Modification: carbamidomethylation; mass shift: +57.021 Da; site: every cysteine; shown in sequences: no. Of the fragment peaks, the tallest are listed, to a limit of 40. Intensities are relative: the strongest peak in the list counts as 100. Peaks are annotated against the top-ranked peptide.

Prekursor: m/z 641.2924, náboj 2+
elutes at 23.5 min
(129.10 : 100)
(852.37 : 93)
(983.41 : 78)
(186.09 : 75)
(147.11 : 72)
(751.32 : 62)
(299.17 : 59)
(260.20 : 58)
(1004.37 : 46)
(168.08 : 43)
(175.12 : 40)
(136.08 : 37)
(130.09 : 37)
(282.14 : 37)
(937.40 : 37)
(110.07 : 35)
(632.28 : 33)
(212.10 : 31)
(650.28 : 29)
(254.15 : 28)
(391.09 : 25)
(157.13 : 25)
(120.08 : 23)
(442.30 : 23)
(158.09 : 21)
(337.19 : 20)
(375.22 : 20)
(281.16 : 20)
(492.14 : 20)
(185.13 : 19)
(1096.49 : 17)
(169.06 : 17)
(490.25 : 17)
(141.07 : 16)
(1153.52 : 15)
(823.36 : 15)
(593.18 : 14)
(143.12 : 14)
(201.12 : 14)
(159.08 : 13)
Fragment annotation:
| m/z | ion |
|---|---|
| 147.11 | y1 +K |
| 260.20 | y2 +L |
| 375.22 | y3 +D |
| 490.25 | y4 +D |
| 650.28 | y5 +C |
| 751.32 | y6 +T |
| 852.37 | y7 +T |
| 983.41 | y8 +M |
| 1096.49 | y9 +I |
| 1153.52 | y10 +G |
| 186.09 | b2 +QG |
| 299.17 | b3 +I |
| 129.10 | y1-H2O |
| 130.09 | y1-NH3 |
| 168.08 | b2-H2O |
| 169.06 | b2-NH3 |
| 281.16 | b3-H2O |
| 282.14 | b3-NH3 |
| 1004.37 | b9-H2O |
| 158.09 | a2 |
| 632.28 | parent-H2O++ |
| 391.09 | int(CDD) |
| 492.14 | int(TCDD) |
Putative peptide: QGIMTTCDDLK (almost certain, 99%)
Error: -3.0 ppm
Matched intensity: 71%
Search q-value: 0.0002
Observed mass: 1280.570 Da
Stretches of unproven order: none

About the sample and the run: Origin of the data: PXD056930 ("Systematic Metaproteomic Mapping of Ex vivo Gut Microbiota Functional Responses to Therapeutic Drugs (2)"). The sample: organism: human gut metagenome; material: feces (ex vivo cultured gut microbiota). Protease: trypsin. Mass spectrometer: Orbitrap Exploris 480. Fragmentation method: HCD.